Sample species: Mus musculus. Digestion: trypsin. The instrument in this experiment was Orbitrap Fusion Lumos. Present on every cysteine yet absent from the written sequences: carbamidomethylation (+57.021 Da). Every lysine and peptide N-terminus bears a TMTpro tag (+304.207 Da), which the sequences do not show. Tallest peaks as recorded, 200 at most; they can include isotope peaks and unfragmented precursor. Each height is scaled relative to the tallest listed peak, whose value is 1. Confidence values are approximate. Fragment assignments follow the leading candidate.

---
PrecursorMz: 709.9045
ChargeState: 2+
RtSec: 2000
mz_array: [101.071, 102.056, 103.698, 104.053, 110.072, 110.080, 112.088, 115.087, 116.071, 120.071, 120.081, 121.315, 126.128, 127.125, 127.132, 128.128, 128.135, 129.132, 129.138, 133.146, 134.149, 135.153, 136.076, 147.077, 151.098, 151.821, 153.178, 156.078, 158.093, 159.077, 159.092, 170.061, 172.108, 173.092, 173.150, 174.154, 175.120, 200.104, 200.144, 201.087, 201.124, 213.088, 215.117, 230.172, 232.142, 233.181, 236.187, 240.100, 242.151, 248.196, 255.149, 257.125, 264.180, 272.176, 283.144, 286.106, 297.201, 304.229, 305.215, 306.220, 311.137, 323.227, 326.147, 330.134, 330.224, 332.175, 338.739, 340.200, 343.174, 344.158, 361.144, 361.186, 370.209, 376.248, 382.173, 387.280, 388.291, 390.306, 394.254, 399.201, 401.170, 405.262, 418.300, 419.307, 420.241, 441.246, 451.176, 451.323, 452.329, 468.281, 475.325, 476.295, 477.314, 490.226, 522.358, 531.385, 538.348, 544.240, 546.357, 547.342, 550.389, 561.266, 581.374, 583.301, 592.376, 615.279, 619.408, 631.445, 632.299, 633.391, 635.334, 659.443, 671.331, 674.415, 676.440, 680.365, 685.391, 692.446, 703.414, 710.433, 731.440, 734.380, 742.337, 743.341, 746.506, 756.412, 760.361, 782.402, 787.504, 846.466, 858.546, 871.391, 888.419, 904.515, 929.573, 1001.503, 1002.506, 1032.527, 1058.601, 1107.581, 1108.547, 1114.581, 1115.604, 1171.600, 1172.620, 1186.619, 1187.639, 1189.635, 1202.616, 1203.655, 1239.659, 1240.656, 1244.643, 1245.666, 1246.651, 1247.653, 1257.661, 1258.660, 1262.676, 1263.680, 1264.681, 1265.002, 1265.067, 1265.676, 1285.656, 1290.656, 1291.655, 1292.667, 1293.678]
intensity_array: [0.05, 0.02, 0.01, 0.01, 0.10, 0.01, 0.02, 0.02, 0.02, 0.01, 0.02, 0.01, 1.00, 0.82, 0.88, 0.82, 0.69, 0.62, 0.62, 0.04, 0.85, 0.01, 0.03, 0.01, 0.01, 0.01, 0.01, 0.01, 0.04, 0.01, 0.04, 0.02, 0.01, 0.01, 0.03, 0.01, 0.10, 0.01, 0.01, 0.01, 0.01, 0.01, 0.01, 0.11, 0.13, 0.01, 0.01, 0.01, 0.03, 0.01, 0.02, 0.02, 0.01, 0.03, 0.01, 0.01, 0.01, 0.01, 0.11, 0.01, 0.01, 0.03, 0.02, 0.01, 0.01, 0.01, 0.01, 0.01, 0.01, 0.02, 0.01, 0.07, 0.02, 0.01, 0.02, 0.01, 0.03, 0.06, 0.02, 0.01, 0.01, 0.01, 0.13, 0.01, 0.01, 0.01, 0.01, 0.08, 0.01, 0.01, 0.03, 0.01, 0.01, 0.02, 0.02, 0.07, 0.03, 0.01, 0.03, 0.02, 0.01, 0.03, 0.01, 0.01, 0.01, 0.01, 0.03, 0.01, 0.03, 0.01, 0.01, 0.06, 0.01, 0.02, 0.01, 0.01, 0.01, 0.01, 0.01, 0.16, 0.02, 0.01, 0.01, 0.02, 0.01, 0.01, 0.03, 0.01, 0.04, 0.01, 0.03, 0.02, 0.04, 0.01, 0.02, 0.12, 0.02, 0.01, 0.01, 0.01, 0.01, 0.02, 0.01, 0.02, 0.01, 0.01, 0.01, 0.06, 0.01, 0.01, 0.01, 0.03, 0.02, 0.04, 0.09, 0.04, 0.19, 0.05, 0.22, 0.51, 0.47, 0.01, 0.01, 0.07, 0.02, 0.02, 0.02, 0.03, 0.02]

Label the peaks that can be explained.
175.120 → y1 +R
232.142 → y2 +G
361.186 → y3 +E
490.226 → y4 +E
561.266 → y5 +A
632.299 → y6 +A
760.361 → y7 +Q
888.419 → y8 +Q
1001.503 → y9 +L
418.300 → b1 +I
531.385 → b2 +L
659.443 → b3 +Q
787.504 → b4 +Q
858.546 → b5 +A
929.573 → b6 +A
158.093 → y1-NH3
215.117 → y2-NH3
343.174 → y3-H2O
344.158 → y3-NH3
544.240 → y5-NH3
615.279 → y6-NH3
743.341 → y7-NH3
871.391 → y8-NH3
390.306 → a1
631.445 → a3
370.209 → int. LQQ
399.201 → int. QQAA
401.170 → int. AAEE
441.246 → int. LQQA
101.071 → immonium Q
102.056 → immonium E
112.088 → immonium R-NH3
305.215 → intact tag
126.128 → tag reporter
127.125 → tag reporter
127.132 → tag reporter
128.128 → tag reporter
128.135 → tag reporter
129.132 → tag reporter
129.138 → tag reporter
133.146 → tag reporter
134.149 → tag reporter
135.153 → tag reporter
306.220 → intact tag iso1
419.307 → b1 iso1
1002.506 → y9 iso1

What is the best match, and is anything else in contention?
ILQQAAEEGR, 0.99